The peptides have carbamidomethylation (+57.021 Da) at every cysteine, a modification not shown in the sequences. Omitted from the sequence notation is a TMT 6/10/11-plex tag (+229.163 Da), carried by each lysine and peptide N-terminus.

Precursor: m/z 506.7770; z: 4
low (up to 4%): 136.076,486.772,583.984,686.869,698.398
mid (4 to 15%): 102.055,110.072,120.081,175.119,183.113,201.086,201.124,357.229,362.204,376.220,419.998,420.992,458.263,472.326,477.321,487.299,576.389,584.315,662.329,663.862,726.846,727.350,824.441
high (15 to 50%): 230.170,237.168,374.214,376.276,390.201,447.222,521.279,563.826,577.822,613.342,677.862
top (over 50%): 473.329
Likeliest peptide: RLVDSDGS(ph)LAEVPK
Certainty: confident
Modified residues: phosphorylation on S8
Monoisotopic mass: 2023.0757 Da
Intensity explained: 67%
Bonds covered: 7 of 13
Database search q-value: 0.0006
Observed mass: 2023.079 Da
Assignments: 376.276 [y1], 473.329 [y2], 237.168 [y2^2], 357.229 [b4^2], 458.263 [b6^2], 486.772 [b7^2], 662.329 [b10^2], 726.846 [b11^2], 521.279 [b8-H3PO4^2], 577.822 [b9-H3PO4^2], 613.342 [b10-H3PO4^2], 677.862 [b11-H3PO4^2], 201.086 [int(AE)], 102.055 [immonium E], 230.170 [tag ion], 727.350 [b11^2 isotope]

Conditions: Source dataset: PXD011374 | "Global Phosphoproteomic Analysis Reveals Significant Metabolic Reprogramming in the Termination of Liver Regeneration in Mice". The sample analysed here came from Mus musculus. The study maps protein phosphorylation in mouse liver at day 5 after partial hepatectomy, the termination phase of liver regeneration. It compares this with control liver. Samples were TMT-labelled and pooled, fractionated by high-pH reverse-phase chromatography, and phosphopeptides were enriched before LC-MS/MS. Enzyme: trypsin. Instrument and fragmentation method: Q Exactive Plus, HCD.